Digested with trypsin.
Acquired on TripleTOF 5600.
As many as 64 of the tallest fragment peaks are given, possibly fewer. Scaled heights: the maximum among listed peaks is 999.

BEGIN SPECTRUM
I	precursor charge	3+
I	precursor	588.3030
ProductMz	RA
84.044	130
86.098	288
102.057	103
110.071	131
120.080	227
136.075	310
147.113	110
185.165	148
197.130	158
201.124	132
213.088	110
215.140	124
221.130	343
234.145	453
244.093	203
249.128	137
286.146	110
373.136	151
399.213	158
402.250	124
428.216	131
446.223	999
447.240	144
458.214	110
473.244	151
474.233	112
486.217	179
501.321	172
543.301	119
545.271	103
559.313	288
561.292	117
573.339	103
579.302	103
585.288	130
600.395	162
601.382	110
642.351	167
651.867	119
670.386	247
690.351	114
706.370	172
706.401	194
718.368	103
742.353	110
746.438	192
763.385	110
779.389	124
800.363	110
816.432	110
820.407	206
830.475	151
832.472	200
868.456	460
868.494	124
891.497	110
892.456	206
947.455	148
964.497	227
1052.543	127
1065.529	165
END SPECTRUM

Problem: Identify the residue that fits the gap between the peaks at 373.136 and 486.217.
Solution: They sit 113.081 apart, and that matches leucine or isoleucine (L/I) (residue mass 113.084).

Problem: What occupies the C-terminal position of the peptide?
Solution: The residue is lysine (K).

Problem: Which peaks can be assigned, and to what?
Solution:
147.113: y1
234.145: y2
446.223: y4
559.313: y5
706.370: y6
820.407: y7
1065.529: y10
244.093: b3
373.136: b4
486.217: b5
585.288: b6
428.216: y4-H2O
947.455: y9-NH3
474.233: y9-NH3 2+
84.044: imm(E-H2O)
86.098: imm(L/I)
102.057: imm(E)
120.080: imm(F)

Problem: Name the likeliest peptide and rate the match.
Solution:
- GGEELVLTGSNFLPDSK | very strong, 99%

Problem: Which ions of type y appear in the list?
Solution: y1, y2, y4, y5, y6, y7 and y10.

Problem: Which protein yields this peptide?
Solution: Nuclear factor of activated T-cells, cytoplasmic 4 (NFATC4, Q14934), residues 600 to 616.

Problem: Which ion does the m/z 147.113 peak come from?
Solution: That peak, m/z 147.113, is y1: the last residue (K), charge 1+.

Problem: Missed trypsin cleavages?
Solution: Count: 0.